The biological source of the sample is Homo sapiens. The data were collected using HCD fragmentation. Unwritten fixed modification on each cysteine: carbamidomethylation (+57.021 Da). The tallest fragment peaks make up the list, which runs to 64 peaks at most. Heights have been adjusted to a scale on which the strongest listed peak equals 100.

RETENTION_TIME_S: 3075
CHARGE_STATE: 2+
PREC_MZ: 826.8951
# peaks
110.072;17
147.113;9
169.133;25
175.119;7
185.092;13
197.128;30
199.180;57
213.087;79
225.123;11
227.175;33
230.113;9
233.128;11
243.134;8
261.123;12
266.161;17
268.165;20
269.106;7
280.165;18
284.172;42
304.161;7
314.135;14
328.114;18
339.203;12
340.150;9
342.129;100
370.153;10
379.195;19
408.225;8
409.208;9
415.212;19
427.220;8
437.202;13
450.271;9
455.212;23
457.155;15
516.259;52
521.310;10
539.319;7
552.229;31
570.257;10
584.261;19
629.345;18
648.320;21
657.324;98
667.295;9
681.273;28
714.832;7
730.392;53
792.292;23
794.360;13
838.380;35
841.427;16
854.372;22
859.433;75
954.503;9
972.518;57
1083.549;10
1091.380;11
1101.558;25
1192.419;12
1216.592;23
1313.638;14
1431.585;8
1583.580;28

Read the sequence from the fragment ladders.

Precursor record: m/z 826.8951 | charge 2+ | neutral mass 1651.776 Da.

y fragments, read from the C-terminus, starting with one water and one proton (19.018):
y1 147.113: +128.095 = K
y2 284.172: +137.059 = H
y3 415.212: +131.040 = M
y4 516.259: +101.047 = T
y5 629.345: +113.086 = L/I
y6 730.392: +101.047 = T
y7 859.433: +129.041 = E
y8 972.518: +113.085 = L/I
y9 1101.558: +129.040 = E
y10 1216.592: +115.034 = D
y11 1313.638: +97.046 = P
Interval from the last y ion to the full peptide (MH+): 339.14 = a gap, not read here

b ions, from the N-terminus, starting at a proton (1.007):
b ion 225.123: +224.116 = a gap, not read here
b ion 340.150: +115.027 = D
b ion 437.202: +97.052 = P
b ion 552.229: +115.027 = D
b ion 681.273: +129.044 = E
b ion 794.360: +113.087 = L/I

Result: (224.116 Da)DPDELETLTMHK, incomplete where a mass is shown. Any L could be I.

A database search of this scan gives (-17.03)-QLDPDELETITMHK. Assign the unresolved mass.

224.116 Da is (-17.03)-QL, whose residues add up to 224.116.
Total: 1651.776 Da calculated, 1651.776 Da from the precursor.

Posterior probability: 99%
Peaks accounted for: {"147.113": "y1", "284.172": "y2", "415.212": "y3", "516.259": "y4", "629.345": "y5", "730.392": "y6", "859.433": "y7", "972.518": "y8", "1101.558": "y9", "1216.592": "y10", "1313.638": "y11", "657.324": "y11++", "714.832": "y12++", "225.123": "b2", "340.150": "b3", "437.202": "b4", "552.229": "b5", "681.273": "b6", "794.360": "b7", "266.161": "y2-H2O", "841.427": "y7-H2O", "954.503": "y8-H2O", "1083.549": "y9-H2O", "648.320": "y11-H2O++", "197.128": "a2", "409.208": "a4", "185.092": "int DP-CO", "213.087": "int DP", "243.134": "int EL", "269.106": "int MH", "328.114": "int DPD", "342.129": "int PDE", "370.153": "int TMH", "455.212": "int PDEL", "457.155": "int DPDE", "110.072": "immonium H"}